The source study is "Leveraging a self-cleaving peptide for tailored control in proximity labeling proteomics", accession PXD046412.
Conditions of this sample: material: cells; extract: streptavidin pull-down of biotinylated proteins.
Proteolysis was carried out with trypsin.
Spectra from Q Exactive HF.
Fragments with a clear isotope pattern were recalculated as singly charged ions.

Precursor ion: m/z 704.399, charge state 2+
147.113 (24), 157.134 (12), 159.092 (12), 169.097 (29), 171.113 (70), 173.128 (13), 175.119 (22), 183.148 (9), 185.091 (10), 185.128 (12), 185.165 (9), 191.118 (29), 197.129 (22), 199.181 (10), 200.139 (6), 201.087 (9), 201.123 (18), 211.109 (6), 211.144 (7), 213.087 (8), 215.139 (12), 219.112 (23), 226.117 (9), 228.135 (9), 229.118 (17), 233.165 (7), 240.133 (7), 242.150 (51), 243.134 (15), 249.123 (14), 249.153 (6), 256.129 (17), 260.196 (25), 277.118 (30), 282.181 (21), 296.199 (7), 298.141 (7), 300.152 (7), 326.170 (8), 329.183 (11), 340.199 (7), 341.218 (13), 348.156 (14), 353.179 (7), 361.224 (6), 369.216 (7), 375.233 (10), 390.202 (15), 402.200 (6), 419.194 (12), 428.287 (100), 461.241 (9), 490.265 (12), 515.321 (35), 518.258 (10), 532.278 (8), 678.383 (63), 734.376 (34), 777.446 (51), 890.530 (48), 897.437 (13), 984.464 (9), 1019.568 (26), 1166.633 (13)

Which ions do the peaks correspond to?
147.113 [y1 +K]; 260.196 [y2 +I]; 428.287 [y4 +PA]; 515.321 [y5 +S]; 678.383 [y6 +Y]; 777.446 [y7 +V]; 890.530 [y8 +L]; 1019.568 [y9 +E]; 1166.633 [y10 +F]; 171.113 [b2 +GL]; 242.150 [b3 +A]; 518.258 [b5 +FE]; 490.265 [a5]; 157.134 [int. LA-CO]; 169.097 [int. PA]; 185.091 [int. SP]; 185.128 [int. LA]; 191.118 [int. AF-CO]; 215.139 [int. EL-CO]; 219.112 [int. AF]; 243.134 [int. EL]; 249.123 [int. FE-CO]; 256.129 [int. SPA]; 277.118 [int. FE]; 282.181 [int. PAI]; 348.156 [int. AFE]; 390.202 [int. FEL]; 419.194 [int. YSPA]; 461.241 [int. LAFE]

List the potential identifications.
GLAFELVYSPAIK
Posterior probability: 99%

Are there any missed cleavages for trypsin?
None were missed.